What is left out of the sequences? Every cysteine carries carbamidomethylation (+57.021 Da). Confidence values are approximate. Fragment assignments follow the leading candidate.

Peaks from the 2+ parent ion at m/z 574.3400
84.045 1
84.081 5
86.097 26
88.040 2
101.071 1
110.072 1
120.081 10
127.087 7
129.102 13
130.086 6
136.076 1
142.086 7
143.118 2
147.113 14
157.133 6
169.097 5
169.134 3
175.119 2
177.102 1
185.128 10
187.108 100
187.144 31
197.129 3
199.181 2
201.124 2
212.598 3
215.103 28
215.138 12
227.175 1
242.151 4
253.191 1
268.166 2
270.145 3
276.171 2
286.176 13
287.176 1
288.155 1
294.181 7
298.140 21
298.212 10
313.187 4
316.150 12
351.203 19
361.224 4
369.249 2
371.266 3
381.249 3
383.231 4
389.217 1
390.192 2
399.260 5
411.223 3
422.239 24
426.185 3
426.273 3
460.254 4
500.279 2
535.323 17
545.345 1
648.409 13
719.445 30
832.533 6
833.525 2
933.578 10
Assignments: 147.11 [y1], 294.18 [y2], 351.20 [y3], 422.24 [y4], 535.32 [y5], 268.17 [y5(2+)], 648.41 [y6], 719.45 [y7], 832.53 [y8], 933.58 [y9], 215.10 [b2], 316.15 [b3], 129.10 [y1-H2O], 130.09 [y1-NH3], 276.17 [y2-H2O], 298.14 [b3-H2O], 411.22 [b4-H2O], 88.04 [a1], 187.11 [a2], 288.16 [a3], 157.13 [int. LA-CO], 185.13 [int. LA], 187.14 [int. TL-CO], 197.13 [int. TL-H2O], 199.18 [int. IL-CO], 201.12 [int. VT], 215.14 [int. TL], 227.18 [int. IL], 242.15 [int. LAG], 286.18 [int. TLA], 298.21 [int. LAI], 369.25 [int. AILA], 389.22 [int. LAGF], 399.26 [int. TLAI], 84.08 [K-NH3 immonium], 86.10 [L/I immonium], 120.08 [F immonium]
Hits: {"DVTLAILAGFK": "99%"}
Formula: C54H90N12O15
Backbone bonds with an ion: 9 of 10

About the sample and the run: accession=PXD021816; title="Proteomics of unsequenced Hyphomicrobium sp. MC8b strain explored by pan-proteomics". Sample species: Hyphomicrobium sp. MC8b. Sample conditions: strain: MC8b; material: cells; medium: mineral minimal medium; time: exponential phase; genome: PRJEB40967. Proteolysis: trypsin. Instrument | Q Exactive HF.